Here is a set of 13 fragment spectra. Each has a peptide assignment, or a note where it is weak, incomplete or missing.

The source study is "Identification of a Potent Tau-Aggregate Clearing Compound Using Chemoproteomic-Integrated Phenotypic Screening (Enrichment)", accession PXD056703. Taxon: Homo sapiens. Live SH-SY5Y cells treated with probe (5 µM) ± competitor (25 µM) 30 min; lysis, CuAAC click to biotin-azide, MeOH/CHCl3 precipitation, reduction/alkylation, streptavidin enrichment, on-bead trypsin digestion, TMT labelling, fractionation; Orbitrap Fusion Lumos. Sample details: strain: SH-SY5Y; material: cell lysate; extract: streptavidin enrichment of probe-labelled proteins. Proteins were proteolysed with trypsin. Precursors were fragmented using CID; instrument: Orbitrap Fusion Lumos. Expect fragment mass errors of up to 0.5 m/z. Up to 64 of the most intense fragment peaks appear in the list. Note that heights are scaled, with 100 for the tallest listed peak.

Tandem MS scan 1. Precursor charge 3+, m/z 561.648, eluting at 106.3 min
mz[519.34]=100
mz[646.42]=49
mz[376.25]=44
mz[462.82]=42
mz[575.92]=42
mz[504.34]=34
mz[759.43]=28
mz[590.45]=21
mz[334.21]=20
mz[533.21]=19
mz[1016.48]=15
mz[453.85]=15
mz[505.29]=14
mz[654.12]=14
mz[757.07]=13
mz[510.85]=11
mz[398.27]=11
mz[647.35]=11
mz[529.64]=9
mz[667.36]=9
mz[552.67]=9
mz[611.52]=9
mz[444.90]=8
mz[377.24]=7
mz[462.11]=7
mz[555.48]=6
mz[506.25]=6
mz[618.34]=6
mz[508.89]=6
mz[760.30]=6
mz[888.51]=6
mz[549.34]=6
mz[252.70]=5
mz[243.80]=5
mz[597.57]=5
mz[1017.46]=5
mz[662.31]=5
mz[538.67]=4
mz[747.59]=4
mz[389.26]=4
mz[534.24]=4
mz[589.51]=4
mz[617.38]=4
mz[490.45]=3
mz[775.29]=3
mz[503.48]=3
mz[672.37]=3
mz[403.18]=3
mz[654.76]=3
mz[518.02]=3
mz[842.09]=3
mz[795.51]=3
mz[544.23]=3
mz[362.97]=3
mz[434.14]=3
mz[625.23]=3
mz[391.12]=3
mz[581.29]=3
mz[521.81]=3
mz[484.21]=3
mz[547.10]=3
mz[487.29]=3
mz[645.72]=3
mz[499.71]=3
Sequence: VAGYAALLEQYQK[TMT6plex], almost certain, 99%
Formula: C75[13C]4H124N17[15N]O22; Explained intensity: 76%
Annotation: 519.34 (y6²⁺), 646.42 (b7), 376.25 (y1), 462.82 (y5²⁺), 575.92 (y7²⁺), 504.34 (y2), 759.43 (b8), 590.45 (b11²⁺), 334.21 (y3²⁺), 533.21 (b6), 1016.48 (b10), 505.29 (y2 13C), 654.12 (b12²⁺), 757.07 (y11²⁺), 398.27 (y4²⁺), 647.35 (b7 13C), 667.36 (y3), 611.52 (y8²⁺), 377.24 (y1 13C), 462.11 (b5), 508.89 (b10²⁺), 760.30 (b8 13C), 888.51 (b9), 1017.46 (b10 13C), 534.24 (b6 13C), 795.51 (y4), 391.12 (b4), 487.29 (y2-NH3)

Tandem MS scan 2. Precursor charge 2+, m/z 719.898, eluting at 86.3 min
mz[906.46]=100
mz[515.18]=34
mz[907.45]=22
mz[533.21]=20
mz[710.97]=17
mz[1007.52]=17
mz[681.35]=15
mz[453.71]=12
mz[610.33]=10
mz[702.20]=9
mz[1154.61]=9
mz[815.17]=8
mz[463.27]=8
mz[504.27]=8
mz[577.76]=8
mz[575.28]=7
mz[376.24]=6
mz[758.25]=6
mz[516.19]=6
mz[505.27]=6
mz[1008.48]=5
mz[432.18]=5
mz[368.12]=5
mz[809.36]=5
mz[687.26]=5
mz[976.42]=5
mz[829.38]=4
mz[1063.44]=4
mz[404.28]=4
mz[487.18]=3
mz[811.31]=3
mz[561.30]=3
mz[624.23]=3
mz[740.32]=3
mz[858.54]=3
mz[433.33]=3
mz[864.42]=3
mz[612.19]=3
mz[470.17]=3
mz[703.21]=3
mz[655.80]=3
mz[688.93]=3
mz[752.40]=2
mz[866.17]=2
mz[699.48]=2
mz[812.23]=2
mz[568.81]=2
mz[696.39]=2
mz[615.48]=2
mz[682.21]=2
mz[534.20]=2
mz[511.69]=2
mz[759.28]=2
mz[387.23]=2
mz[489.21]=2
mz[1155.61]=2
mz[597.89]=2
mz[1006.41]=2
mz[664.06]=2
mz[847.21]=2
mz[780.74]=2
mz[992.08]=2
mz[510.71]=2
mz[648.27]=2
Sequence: AGGVFTPGAAFSK[TMT6plex], almost certain, 99%
Formula: C64[13C]4H104N15[15N]O18; Explained intensity: 78%
Annotation: 906.46 (y7), 515.18 (b6-H2O), 907.45 (y7 13C), 533.21 (b6), 710.97 (precursor-H2O²⁺), 1007.52 (y8), 681.35 (y4), 453.71 (y7²⁺), 610.33 (y3), 1154.61 (y9), 463.27 (y2), 504.27 (y8²⁺), 577.76 (y9²⁺), 376.24 (y1), 758.25 (b9), 516.19 (b6-H2O 13C), 1008.48 (y8 13C), 432.18 (b5), 809.36 (y6), 687.26 (b8), 976.42 (b11), 829.38 (b10), 1063.44 (b12), 811.31 (b10-H2O), 740.32 (b9-H2O), 612.19 (b7-H2O), 655.80 (y11²⁺), 752.40 (y5), 682.21 (y4 13C), 534.20 (b6 13C), 759.28 (b9 13C), 1155.61 (y9 13C)

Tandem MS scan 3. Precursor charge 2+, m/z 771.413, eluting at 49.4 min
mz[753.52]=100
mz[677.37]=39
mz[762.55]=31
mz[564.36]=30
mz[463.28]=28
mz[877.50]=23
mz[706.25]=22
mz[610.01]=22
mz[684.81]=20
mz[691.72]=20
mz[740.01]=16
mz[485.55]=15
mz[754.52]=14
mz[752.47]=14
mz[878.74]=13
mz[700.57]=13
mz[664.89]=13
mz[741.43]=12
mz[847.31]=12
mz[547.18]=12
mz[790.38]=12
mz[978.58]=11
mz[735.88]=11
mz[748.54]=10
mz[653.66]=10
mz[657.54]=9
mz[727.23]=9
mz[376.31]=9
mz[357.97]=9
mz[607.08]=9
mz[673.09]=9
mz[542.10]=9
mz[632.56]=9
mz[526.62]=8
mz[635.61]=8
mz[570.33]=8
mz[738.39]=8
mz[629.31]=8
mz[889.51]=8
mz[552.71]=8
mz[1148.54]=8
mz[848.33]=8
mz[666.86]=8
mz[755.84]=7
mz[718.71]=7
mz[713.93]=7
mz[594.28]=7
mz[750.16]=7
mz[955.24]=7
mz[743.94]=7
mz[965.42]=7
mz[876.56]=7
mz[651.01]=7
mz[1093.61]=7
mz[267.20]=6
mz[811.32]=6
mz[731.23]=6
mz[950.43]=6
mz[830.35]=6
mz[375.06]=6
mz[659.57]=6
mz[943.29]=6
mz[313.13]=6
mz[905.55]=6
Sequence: SSSSTNTSLLTSK[TMT6plex], almost certain, 99%
Formula: C60[13C]4H113N16[15N]O26; Explained intensity: 27%
Annotation: 677.37 (y4), 762.55 (precursor-H2O²⁺), 564.36 (y3), 463.28 (y2), 877.50 (y6), 752.47 (b8), 847.31 (b9-H2O), 790.38 (y5), 978.58 (y7 or b10), 376.31 (y1), 1148.54 (b12-H2O), 950.43 (a10)

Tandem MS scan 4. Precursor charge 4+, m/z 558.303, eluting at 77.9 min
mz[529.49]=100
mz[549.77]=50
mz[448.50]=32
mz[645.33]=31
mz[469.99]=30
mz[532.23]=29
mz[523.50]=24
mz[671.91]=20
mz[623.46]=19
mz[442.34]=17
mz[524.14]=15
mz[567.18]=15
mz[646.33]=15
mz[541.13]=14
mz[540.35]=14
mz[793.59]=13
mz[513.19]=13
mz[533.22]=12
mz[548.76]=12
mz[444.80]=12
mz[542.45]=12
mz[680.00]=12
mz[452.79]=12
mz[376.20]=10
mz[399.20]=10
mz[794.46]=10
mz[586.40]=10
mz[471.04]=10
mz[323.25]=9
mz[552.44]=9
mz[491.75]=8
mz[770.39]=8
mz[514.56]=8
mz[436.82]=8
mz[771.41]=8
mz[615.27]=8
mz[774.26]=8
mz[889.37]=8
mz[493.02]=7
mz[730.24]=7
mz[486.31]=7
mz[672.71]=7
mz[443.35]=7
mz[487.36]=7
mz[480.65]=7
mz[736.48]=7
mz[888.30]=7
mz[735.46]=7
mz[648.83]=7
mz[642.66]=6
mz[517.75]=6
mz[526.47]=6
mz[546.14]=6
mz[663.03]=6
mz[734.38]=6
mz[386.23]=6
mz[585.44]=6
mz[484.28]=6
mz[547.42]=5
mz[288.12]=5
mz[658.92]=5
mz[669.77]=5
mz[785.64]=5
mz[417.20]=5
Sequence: LREENETLK[TMT6plex]NEIDELR, almost certain, 99%
Formula: C91[13C]4H161N26[15N]O34; Explained intensity: 43%
Annotation: 529.49 (b11³⁺), 448.50 (b9³⁺), 645.33 (y5), 532.23 (y4), 671.91 (b9²⁺), 623.46 (y8²⁺), 567.18 (b12³⁺), 646.33 (y5 13C), 793.59 (b11²⁺), 533.22 (y4 13C), 444.80 (y7²⁺), 680.00 (y9²⁺), 399.20 (b3), 323.25 (y5²⁺), 774.26 (y6), 888.30 (y7), 288.12 (y2), 417.20 (y3)

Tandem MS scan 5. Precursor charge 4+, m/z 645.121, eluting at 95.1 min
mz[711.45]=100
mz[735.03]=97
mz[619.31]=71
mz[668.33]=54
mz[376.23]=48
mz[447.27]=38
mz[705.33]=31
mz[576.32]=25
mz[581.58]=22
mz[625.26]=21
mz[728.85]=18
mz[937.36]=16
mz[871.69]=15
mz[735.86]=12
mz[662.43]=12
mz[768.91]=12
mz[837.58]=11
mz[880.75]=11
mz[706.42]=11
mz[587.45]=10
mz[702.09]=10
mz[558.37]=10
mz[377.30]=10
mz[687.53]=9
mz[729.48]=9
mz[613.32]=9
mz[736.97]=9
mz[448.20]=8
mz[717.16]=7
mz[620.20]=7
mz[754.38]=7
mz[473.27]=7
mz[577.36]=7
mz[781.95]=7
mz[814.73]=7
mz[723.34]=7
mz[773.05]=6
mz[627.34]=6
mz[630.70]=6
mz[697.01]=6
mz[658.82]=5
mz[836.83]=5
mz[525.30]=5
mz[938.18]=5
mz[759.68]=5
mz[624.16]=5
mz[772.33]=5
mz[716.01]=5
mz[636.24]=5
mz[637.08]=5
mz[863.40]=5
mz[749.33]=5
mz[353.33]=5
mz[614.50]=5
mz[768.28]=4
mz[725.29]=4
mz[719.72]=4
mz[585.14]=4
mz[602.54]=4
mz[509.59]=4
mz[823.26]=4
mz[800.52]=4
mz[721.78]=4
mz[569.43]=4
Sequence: K[TMT6plex]K[TMT6plex]VDDDLGTIESLEEAK[TMT6plex], more likely than not, 80% or [TMT6plex]-KK[TMT6plex]VDDDLGTIESLEEAK[TMT6plex], less likely, 15%
The peaks do not settle the modification site.
Annotation, assuming the first: 711.45 (b15³⁺), 735.03 (b16³⁺), 668.33 (b14³⁺), 376.23 (y1), 447.27 (y2), 705.33 (y4), 576.32 (y3), 625.26 (y9²⁺ or b13³⁺), 937.36 (b13²⁺), 871.69 (b12-H2O²⁺), 880.75 (b12²⁺), 706.42 (y4 13C), 587.45 (b12³⁺), 558.37 (y3-H2O or b11³⁺), 377.30 (y1 13C), 687.53 (a2), 448.20 (y2 13C), 577.36 (y3 13C), 716.01 (b9²⁺)

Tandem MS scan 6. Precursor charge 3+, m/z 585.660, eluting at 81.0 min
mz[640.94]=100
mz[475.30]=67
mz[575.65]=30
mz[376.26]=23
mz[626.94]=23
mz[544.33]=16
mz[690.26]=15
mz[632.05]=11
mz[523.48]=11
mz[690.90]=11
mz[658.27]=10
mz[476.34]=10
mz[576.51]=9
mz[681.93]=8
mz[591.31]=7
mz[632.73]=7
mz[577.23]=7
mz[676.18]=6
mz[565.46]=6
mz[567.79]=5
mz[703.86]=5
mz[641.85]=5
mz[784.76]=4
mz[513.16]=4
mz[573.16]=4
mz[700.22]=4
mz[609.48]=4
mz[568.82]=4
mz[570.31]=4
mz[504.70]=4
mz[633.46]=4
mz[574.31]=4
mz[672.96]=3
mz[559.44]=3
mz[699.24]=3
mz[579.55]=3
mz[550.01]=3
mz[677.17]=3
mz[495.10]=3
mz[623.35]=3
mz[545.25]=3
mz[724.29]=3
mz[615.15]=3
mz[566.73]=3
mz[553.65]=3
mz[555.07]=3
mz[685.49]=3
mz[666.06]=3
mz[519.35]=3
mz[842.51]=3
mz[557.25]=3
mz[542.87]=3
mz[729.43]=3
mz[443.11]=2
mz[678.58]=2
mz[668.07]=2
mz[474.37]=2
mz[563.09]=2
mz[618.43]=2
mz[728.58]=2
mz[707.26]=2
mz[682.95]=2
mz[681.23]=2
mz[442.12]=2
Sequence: LHNM[Oxidation]IVDLDNVVK[TMT6plex], highly likely, 95%
Formula: C74[13C]4H132N19[15N]O23S; Explained intensity: 44%
Annotation: 640.94 (b11²⁺), 475.30 (y2), 376.26 (y1), 690.26 (b12²⁺), 632.05 (b11-H2O²⁺), 476.34 (y2 13C), 724.29 (b6)

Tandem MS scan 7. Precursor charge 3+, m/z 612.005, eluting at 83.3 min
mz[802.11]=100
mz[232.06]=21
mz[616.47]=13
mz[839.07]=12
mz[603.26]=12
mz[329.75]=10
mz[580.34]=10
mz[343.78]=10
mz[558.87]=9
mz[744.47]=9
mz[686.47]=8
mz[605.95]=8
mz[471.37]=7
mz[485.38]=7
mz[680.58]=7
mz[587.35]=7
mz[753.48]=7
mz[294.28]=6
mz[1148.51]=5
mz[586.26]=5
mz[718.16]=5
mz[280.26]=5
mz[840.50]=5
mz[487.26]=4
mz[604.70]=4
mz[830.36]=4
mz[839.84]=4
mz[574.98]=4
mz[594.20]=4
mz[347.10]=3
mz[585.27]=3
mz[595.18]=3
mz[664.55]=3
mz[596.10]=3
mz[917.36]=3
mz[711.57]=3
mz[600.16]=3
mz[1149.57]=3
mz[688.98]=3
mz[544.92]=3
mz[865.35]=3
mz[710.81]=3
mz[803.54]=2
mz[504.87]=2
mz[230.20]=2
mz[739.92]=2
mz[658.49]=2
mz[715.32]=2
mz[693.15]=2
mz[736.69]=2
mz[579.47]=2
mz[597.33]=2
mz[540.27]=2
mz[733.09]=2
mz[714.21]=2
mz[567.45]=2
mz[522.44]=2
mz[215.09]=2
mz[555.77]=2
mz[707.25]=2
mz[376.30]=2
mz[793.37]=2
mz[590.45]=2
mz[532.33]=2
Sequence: [TMT6plex]-K[TMT6plex]VPWFDQQN[Deamidated]GR, almost certain, 99%
Formula: C78[13C]8H130N20[15N]2O22; Explained intensity: 59%
Annotation: 802.11 (b9²⁺), 232.06 (y2), 616.47 (b6²⁺), 603.26 (y5), 343.78 (b2²⁺), 558.87 (b5²⁺), 744.47 (b8²⁺), 686.47 (b2), 485.38 (b4²⁺), 680.58 (b7²⁺), 587.35 (b1), 1148.51 (y9), 586.26 (y5-NH3), 830.36 (b10²⁺), 347.10 (y3), 1149.57 (y9 13C), 865.35 (y7), 658.49 (a2)

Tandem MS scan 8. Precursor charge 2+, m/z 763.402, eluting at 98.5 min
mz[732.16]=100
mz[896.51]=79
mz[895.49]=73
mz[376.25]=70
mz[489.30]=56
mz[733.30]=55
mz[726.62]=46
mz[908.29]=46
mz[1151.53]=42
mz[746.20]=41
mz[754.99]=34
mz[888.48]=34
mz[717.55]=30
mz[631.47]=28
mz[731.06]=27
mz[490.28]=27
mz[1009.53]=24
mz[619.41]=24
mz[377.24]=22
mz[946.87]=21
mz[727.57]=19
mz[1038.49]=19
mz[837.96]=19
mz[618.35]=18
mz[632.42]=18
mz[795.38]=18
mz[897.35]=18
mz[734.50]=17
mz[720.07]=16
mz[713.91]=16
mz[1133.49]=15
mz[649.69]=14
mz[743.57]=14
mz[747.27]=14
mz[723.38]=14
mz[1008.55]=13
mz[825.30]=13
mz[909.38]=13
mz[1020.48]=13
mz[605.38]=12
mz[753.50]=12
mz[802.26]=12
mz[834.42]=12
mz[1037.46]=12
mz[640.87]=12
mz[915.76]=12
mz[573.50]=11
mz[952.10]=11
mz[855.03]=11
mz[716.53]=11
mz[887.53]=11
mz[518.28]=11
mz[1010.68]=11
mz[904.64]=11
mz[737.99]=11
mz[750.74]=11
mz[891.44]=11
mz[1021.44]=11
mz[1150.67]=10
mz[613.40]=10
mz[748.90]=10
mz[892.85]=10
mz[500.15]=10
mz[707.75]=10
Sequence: LDSSDIYNELK[TMT6plex], almost certain, 99%
Formula: C64[13C]4H109N14[15N]O24; Explained intensity: 25%
Annotation: 895.49 (y5), 376.25 (y1), 489.30 (y2), 908.29 (b8), 377.24 (y1 13C), 618.35 (y3), 1133.49 (b10-NH3), 1008.55 (y6), 909.38 (b8 13C), 1037.46 (b9), 518.28 (b5), 500.15 (b5-H2O)

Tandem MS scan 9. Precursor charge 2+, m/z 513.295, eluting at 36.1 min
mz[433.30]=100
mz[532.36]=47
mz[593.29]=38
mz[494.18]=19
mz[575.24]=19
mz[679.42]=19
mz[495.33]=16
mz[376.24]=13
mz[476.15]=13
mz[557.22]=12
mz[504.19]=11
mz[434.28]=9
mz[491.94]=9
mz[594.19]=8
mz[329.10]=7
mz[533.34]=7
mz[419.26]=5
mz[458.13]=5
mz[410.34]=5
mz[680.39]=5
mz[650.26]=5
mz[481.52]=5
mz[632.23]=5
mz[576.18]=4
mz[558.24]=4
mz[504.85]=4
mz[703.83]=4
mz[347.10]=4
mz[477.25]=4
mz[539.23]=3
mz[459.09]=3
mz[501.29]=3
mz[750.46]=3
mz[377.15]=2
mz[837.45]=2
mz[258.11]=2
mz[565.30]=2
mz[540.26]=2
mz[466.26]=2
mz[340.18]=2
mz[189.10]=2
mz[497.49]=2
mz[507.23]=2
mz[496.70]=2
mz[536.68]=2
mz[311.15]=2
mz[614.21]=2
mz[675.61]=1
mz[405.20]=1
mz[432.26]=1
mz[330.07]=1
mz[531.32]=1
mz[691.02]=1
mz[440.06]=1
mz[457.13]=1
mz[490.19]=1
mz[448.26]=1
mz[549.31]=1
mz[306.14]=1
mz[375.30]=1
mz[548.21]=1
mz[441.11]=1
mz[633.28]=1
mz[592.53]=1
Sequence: TSSAFVGK[TMT6plex], almost certain, 99%
Formula: C43[13C]4H77N10[15N]O14; Explained intensity: 77%
Annotation: 433.30 (y2), 532.36 (y3), 593.29 (b6), 494.18 (b5), 575.24 (b6-H2O), 679.42 (y4), 376.24 (y1), 476.15 (b5-H2O), 504.19 (precursor-H2O²⁺), 434.28 (y2 13C), 594.19 (b6 13C), 329.10 (b4-H2O), 533.34 (y3 13C), 419.26 (y6²⁺), 680.39 (y4 13C), 650.26 (b7), 632.23 (b7-H2O), 576.18 (b6-H2O 13C), 347.10 (b4), 477.25 (b5-H2O 13C), 750.46 (y5), 377.15 (y1 13C), 837.45 (y6), 258.11 (b3-H2O), 565.30 (a6), 466.26 (a5), 340.18 (y4²⁺), 633.28 (b7-H2O 13C)

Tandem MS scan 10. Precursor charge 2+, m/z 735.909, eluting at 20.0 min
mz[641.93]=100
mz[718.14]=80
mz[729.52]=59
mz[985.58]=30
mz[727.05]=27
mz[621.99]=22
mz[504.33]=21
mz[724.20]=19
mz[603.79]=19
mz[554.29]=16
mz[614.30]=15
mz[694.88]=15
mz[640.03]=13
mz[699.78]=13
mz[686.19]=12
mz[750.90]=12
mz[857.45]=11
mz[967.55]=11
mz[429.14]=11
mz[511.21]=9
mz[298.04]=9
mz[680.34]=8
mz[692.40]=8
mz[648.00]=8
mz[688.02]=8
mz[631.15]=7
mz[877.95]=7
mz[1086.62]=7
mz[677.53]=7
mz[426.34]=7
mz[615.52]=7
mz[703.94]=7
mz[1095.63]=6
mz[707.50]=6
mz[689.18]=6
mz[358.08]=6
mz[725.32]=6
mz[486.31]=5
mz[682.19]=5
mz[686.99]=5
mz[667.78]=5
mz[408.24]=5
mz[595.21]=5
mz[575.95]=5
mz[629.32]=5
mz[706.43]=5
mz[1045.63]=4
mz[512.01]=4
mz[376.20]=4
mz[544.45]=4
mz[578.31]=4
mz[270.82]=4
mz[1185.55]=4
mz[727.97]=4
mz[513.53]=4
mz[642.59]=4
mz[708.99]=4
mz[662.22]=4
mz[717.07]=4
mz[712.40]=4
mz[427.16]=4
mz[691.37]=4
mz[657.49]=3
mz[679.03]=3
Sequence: TSPVTQQPQQK[TMT6plex], almost certain, 99%
Formula: C60[13C]4H108N17[15N]O21; Explained intensity: 41%
Annotation: 641.93 (y9²⁺), 729.52 (y4), 985.58 (y6), 727.05 (precursor-H2O²⁺), 504.33 (y2), 614.30 (b6), 857.45 (y5), 967.55 (b9), 429.14 (y5²⁺), 1086.62 (y7), 1095.63 (b10), 376.20 (y1), 712.40 (y4-NH3)

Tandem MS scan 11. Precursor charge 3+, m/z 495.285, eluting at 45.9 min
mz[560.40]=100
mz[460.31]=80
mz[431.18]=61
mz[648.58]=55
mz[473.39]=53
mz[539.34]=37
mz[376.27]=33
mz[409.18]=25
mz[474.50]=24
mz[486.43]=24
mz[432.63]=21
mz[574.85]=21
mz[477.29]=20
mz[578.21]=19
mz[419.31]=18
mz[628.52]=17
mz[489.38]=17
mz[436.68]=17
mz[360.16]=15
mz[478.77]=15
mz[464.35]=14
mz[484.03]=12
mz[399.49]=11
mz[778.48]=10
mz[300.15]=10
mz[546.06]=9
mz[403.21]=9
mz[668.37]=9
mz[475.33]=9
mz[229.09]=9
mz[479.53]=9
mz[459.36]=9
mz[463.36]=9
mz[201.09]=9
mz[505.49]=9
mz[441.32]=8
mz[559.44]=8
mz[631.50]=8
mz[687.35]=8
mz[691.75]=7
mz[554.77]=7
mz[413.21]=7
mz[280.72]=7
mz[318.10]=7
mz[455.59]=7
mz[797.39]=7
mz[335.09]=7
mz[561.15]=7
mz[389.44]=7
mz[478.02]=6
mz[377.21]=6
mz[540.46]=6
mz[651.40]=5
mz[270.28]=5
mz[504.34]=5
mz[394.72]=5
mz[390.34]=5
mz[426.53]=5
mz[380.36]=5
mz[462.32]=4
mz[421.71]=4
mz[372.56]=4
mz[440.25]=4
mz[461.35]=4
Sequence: DITK[TMT6plex]EEYK[TMT6plex], almost certain, 98%
Formula: C61[13C]8H112N12[15N]2O21; Explained intensity: 29%
Annotation: 473.39 (b6²⁺), 539.34 (y2), 376.27 (y1), 409.18 (b5²⁺), 578.21 (y5²⁺), 628.52 (y6²⁺), 489.38 (precursor-H2O³⁺), 464.35 (b6-H2O²⁺), 399.49 (y4²⁺), 668.37 (y3), 229.09 (b2), 201.09 (a2), 687.35 (b4), 554.77 (b7²⁺), 797.39 (y4), 377.21 (y1 13C), 540.46 (y2 13C), 651.40 (y3-NH3)

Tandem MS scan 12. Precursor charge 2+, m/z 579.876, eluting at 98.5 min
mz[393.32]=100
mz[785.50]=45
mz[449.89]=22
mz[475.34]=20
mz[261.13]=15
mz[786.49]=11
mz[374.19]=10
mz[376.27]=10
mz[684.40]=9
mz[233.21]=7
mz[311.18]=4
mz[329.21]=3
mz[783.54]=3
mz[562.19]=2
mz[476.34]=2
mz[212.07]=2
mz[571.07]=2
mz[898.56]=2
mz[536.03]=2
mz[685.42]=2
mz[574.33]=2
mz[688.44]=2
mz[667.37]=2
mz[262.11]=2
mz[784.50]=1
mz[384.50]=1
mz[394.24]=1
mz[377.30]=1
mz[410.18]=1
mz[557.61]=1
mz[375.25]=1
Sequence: FIIPNVVK[TMT6plex], almost certain, 99%
Formula: C54[13C]4H96N11[15N]O12; Explained intensity: 92%
Annotation: 393.32 (y5²⁺), 785.50 (y5), 449.89 (y6²⁺), 475.34 (y2), 261.13 (b2), 786.49 (y5 13C), 374.19 (b3), 376.27 (y1), 684.40 (b6), 233.21 (a2), 783.54 (b7), 476.34 (y2 13C), 571.07 (precursor-H2O²⁺), 898.56 (y6), 685.42 (b6 13C), 574.33 (y3), 667.37 (b6-NH3), 784.50 (b7 13C), 377.30 (y1 13C), 375.25 (b3 13C)

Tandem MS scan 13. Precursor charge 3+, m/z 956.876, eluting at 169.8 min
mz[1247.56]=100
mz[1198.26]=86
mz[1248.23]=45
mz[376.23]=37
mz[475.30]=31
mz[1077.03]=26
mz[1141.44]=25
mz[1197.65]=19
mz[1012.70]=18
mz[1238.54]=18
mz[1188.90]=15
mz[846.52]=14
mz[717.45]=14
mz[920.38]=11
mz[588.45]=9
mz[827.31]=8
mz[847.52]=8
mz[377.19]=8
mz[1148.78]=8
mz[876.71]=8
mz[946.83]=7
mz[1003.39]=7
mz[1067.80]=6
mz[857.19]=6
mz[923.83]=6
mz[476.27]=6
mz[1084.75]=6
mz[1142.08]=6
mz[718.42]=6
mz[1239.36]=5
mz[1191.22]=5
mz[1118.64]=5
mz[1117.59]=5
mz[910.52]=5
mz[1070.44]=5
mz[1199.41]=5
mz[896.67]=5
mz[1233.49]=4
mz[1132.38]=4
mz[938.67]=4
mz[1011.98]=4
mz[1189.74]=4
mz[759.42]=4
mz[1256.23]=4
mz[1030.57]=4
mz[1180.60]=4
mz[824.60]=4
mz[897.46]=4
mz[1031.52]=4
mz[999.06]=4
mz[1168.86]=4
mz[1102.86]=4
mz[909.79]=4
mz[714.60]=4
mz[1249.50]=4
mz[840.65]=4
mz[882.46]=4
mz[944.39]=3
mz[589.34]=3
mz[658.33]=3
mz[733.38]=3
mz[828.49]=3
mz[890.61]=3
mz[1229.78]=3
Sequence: LLVRPTSSETPSAAELVSAIEELVK[TMT6plex], highly likely, 90%
Formula: C124[13C]4H219N30[15N]O42; Explained intensity: 52%
Annotation: 1247.56 (b24²⁺), 376.23 (y1), 475.30 (y2), 1077.03 (b21²⁺), 1141.44 (b22²⁺), 1197.65 (b23²⁺), 1238.54 (b24-H2O²⁺ or b24-NH3²⁺), 1188.90 (b23-H2O²⁺), 846.52 (y5), 717.45 (y4), 920.38 (b18²⁺), 588.45 (y3), 827.31 (b16²⁺), 847.52 (y5 13C), 377.19 (y1 13C), 476.27 (y2 13C), 718.42 (y4 13C), 1117.59 (y8), 1030.57 (y7), 589.34 (y3 13C)